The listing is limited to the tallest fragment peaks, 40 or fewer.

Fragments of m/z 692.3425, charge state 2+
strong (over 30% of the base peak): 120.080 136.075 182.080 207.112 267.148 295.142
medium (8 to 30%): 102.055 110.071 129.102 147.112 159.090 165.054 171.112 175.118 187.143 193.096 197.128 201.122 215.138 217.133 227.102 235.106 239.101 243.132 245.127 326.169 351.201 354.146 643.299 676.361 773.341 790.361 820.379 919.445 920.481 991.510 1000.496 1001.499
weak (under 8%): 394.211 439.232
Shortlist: {"QGETLNFLEIGY": "more likely than not"}
Neutral mass: 1382.670 Da
Fragment matches: imm E at 102.055, imm F at 120.080, imm Y at 136.075, y1 at 182.080, y2 at 239.101, b6 at 643.299, b7-NH3 at 773.341, b7 at 790.361

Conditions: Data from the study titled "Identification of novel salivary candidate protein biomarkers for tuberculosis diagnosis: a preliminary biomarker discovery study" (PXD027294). Biological source: Homo sapiens. Sample conditions: material: saliva. Cleavage enzyme: trypsin. For these measurements the instrument was Q Exactive and fragmentation was done by HCD.